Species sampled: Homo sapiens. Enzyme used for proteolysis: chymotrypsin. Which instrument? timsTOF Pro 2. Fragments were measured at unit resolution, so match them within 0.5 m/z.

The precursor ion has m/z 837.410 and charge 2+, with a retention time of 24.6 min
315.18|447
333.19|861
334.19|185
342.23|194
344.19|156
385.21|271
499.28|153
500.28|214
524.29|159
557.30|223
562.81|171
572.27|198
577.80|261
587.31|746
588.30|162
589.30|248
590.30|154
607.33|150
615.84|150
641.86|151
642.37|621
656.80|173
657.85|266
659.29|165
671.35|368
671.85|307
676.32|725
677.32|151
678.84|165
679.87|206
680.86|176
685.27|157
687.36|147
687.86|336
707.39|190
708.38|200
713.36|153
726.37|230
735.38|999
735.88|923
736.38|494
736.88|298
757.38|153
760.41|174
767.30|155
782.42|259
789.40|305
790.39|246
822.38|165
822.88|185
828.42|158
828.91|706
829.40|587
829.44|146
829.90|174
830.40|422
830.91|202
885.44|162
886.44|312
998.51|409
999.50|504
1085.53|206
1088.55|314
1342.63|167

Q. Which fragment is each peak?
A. y_2 (333.19) | y_5 (589.30) | y_6 (676.32) | y_7 (789.40) | b_3 (342.23) | b_6 (642.37) | b_7 (757.38) | b_8 (885.44) | b_9 (998.51) | b_10 (1085.53) | b_12^2 (607.33) | b_13^2 (671.35) | b_14^2 (735.38) | y_2-H2O (315.18) | y_5-NH3 (572.27) | y_6-NH3 (659.29) | a_5 (499.28) | precursor-H2O^2 (828.42) | y_6 M+1 (677.32)

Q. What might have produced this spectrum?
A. VEIKGDDQLSGAQQW
Probability correct: 0.99
Not ruled out: none in contention

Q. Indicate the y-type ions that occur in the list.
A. y2, y5, y6 and y7.

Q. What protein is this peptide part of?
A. Proline-rich protein PRCC (PRCC, Q92733), residues 411 to 425.